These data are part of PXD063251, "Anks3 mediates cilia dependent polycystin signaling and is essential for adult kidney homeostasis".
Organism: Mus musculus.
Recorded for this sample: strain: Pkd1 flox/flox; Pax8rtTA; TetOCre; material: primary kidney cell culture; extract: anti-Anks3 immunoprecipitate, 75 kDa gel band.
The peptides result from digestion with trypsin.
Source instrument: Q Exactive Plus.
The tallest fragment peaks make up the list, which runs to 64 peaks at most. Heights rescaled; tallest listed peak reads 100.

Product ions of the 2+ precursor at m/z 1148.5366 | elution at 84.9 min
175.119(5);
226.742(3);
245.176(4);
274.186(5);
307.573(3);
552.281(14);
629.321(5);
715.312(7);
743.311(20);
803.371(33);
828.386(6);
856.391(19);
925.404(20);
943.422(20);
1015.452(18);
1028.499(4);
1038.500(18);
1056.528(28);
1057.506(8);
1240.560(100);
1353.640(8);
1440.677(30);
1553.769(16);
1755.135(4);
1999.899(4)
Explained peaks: 175.12 is y1 | 274.19 is y2 | 629.32 is y5 | 803.37 is y6 | 1015.45 is y8 | 1240.56 is y10 | 1353.64 is y11 | 1440.68 is y12 | 1553.77 is y13 | 743.31 is b7 | 856.39 is b8 | 943.42 is b9 | 1056.53 is b10 | 925.40 is b9-18 | 1038.50 is b10-18 | 715.31 is a7
Peptide matches:
#1 FEGSQGHISIPQPDC[Propionamide]PEEVR 40%
#2 none of these 60%
Precursor neutral mass: 2295.059 Da